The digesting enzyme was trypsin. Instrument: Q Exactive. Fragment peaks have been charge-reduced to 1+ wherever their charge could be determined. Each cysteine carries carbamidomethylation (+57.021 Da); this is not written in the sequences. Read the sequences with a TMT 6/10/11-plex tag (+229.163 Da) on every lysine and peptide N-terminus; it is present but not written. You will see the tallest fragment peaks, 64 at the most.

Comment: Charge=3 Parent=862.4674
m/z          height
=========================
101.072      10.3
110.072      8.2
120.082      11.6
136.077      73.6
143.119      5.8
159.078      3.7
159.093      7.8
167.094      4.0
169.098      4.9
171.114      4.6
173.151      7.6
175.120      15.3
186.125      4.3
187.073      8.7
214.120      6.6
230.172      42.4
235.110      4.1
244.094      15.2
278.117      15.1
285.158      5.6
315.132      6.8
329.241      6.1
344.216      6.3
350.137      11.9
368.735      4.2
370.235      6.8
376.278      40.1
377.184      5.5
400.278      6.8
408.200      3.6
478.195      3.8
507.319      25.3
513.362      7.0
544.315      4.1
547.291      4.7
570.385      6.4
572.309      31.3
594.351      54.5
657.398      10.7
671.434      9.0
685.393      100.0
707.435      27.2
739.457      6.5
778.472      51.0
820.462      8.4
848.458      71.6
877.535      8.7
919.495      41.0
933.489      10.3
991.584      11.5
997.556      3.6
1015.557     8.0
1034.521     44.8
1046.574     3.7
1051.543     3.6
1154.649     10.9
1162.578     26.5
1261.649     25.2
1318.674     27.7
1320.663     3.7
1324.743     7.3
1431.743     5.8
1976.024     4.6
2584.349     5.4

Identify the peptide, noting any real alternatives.
GGPMLYADQVGLYNVALSMK (99%)

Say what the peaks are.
[(101.07, "imm(Q)"), (136.08, "imm(Y)"), (143.12, "int GL-CO"), (159.08, "int AD-CO"), (171.11, "int GL"), (186.13, "int NV-CO"), (187.07, "int AD"), (214.12, "int NV"), (230.17, "whole tag"), (235.11, "int YA"), (244.09, "int DQ"), (278.12, "int YN"), (285.16, "int QVG"), (315.13, "int ADQ"), (344.22, "b_2"), (350.14, "int YAD"), (376.28, "y_1"), (377.18, "int YNV"), (408.20, "int MLY"), (478.20, "int YADQ"), (507.32, "y_2"), (544.32, "a_4"), (572.31, "b_4"), (594.35, "y_3"), (657.40, "a_5"), (685.39, "b_5"), (707.44, "y_4"), (778.47, "y_5"), (820.46, "a_6"), (848.46, "b_6"), (877.54, "y_6"), (919.50, "b_7"), (991.58, "y_7"), (1034.52, "b_8"), (1154.65, "y_8"), (1162.58, "b_9"), (1261.65, "b_10"), (1318.67, "b_11"), (1324.74, "y_10"), (1431.74, "b_12")]